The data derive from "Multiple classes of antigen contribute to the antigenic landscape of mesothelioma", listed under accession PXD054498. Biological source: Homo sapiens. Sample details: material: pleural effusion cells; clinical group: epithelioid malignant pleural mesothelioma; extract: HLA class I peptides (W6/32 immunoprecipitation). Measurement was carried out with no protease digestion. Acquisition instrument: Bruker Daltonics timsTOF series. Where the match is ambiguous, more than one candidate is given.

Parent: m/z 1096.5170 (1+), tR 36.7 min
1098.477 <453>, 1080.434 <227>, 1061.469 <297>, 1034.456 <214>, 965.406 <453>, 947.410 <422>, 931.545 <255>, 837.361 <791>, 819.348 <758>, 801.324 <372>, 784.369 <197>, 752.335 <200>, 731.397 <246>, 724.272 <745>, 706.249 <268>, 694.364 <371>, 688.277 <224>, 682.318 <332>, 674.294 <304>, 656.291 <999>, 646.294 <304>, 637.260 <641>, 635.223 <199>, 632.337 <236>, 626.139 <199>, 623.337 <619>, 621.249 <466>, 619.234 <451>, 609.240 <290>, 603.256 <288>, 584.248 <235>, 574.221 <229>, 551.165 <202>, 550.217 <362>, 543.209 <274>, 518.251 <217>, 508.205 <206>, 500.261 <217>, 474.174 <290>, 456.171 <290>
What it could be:
#1 GEDTAYSLQL	near certain, 99%
PTMs: none | Elemental formula: C47H73N11O19 | Calculated mass: 1095.5084 Da | Precursor mass error: +1.2 ppm | Bond coverage: 6 of 9 | Protein's organism: Homo sapiens | Order taken from the database: G1-T4
Assignments: 456.171 (b5-H2O), 474.174 (b5), 609.240 (a6), 619.234 (b6-H2O), 623.337 (y5), 637.260 (b6), 694.364 (y6), 706.249 (b7-H2O), 724.272 (b7), 819.348 (b8-H2O), 837.361 (b8), 947.410 (b9-H2O), 965.406 (b9)